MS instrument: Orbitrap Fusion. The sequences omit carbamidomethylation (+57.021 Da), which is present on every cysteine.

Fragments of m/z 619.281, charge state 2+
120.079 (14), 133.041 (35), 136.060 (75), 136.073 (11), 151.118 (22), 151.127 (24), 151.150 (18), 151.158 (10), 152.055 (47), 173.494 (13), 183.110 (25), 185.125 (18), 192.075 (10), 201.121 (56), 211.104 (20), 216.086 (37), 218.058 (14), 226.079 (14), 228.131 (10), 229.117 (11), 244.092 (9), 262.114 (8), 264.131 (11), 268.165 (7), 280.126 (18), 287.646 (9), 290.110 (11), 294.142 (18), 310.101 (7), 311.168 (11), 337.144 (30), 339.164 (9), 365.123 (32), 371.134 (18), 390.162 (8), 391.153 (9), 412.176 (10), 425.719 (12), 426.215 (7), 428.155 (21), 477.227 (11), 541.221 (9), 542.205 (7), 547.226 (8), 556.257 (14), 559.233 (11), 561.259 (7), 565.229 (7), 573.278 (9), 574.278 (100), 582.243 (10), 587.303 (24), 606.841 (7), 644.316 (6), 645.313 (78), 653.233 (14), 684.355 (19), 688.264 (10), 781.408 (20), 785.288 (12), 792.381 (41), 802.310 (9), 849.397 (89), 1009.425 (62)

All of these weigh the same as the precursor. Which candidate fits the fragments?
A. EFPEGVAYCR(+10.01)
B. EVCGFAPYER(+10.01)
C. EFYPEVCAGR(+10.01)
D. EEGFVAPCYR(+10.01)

Pick B, EVCGFAPYER(+10.01). Matched b and y ions stand at 1 for A, 8 for B, 1 for C and 1 for D.

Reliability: firm, 99%
Labelled peaks: {"185.125": "y1", "477.227": "y3", "574.278": "y4", "645.313": "y5", "792.381": "y6", "849.397": "y7", "1009.425": "y8", "229.117": "b2", "211.104": "b2-H2O", "371.134": "b3-H2O", "428.155": "b4-H2O", "201.121": "a2", "218.058": "int. CG", "365.123": "int. CGF", "390.162": "int. PYE", "120.079": "imm. F", "133.041": "imm. C(cam)", "136.073": "imm. Y"}